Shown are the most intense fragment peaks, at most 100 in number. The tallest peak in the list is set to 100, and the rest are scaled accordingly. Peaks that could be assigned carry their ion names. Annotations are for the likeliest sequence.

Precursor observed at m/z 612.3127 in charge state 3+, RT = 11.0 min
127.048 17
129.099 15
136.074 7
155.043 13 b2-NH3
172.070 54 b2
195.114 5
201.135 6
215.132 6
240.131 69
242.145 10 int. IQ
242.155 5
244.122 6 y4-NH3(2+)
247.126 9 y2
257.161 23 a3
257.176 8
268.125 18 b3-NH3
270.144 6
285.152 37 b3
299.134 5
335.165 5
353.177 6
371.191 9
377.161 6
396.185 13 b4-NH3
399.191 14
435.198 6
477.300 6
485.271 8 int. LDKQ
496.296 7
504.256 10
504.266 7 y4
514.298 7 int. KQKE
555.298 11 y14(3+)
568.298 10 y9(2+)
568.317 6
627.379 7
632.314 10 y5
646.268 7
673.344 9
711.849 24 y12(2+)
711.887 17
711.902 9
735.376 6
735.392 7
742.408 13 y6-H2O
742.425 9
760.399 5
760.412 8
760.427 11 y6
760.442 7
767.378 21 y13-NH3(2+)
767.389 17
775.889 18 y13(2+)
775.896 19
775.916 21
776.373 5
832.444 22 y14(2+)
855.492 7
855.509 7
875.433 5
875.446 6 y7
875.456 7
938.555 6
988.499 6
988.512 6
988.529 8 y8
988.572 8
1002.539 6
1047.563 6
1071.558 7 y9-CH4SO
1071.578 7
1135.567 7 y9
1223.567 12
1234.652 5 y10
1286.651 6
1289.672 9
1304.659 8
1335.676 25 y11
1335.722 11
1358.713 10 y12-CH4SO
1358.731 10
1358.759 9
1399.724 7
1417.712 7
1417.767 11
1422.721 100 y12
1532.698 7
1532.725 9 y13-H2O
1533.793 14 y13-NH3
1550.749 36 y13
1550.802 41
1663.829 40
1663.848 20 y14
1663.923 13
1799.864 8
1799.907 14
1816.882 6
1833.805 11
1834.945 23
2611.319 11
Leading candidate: GNIQSTVM[Oxidation]LDKQKELD (0.99)
Modifications: oxidation on M8; Chemical formula: C76H131N21O29S; Calculated mass: 1833.9142 Da; Precursor error: +1.1 ppm; Share of listed intensity explained: 45%; Backbone bonds with an ion: 12 of 15; Taxon: Homo sapiens

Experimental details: Organism(s): Homo sapiens. The workflow contained no protease digestion step. Acquisition was done on TripleTOF 5600.